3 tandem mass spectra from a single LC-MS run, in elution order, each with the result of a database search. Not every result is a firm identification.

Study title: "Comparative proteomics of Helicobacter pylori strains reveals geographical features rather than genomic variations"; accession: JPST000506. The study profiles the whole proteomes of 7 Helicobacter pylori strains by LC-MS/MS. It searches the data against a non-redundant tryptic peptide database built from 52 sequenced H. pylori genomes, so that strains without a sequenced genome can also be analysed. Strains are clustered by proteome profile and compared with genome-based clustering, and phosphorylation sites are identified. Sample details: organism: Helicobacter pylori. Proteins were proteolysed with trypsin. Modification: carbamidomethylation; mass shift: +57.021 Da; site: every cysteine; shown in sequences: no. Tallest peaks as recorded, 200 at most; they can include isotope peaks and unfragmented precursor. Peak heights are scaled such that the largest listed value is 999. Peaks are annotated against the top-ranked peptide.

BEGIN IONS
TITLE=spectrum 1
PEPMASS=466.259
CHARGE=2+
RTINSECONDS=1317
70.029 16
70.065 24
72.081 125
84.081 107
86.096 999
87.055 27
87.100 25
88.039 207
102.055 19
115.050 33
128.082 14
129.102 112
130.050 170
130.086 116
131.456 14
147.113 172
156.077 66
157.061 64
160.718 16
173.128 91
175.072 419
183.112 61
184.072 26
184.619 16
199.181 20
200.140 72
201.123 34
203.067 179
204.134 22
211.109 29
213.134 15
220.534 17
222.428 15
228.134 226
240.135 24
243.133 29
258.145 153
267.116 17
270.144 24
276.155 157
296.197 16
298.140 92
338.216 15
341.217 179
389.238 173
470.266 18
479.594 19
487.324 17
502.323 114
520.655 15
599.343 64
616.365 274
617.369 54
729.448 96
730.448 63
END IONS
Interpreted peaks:
ion	m/z
imm K-NH3	84.081
imm L/I	86.096
imm N	87.055
imm L/I 13C	87.100
a1	88.039
imm E	102.055
y1-H2O	129.102
y1-NH3	130.086
y1	147.113
internal SL-CO	173.128
a2	175.072
internal SL-H2O	183.112
internal LN-CO	200.140
internal SL	201.123
b2	203.067
internal LN	228.134
internal LE	243.133
y2-H2O	258.145
y2	276.155
b3-H2O	298.140
internal LNL	341.217
y3	389.238
y4	502.323
y5-NH3	599.343
y5	616.365
y5 13C	617.369
y6	729.448
y6 13C	730.448
Peptide matches:
  DSLNLLEK (confidence 98%)
Modified residues: none | Backbone bonds with an ion: 6 of 7 | Measured neutral mass: 930.503 Da

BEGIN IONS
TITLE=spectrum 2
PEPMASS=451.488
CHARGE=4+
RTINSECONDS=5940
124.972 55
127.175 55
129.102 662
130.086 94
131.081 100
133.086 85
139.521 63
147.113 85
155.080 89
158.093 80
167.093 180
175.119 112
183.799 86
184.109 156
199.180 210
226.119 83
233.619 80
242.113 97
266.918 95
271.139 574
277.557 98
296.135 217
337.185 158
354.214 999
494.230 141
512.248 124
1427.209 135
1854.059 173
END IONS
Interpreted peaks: nothing assigned
Peptide matches: none found
Measured neutral mass: 1801.923 Da

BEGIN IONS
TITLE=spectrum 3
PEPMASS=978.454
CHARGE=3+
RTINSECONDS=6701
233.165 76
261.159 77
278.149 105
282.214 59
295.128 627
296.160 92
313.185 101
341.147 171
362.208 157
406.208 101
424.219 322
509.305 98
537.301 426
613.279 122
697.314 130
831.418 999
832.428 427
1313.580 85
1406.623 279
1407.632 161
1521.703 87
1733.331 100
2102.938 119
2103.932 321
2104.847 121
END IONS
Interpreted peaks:
ion	m/z
internal LF-CO	233.165
internal LF	261.159
internal PPT-H2O	278.149
y2	295.128
internal PPT	296.160
internal PEN	341.147
b3	362.208
internal PPTQ	424.219
internal PPTQL	537.301
internal PKEEE	613.279
internal PENLEN	697.314
y7	831.418
y7 13C	832.428
b12	1406.623
b12 13C	1407.632
b18	2102.938
Peptide matches:
  VVYANSCPKEEEPENLENPPTQLFE (confidence 60%)
  anything else (confidence 40%)
Measured neutral mass: 2932.340 Da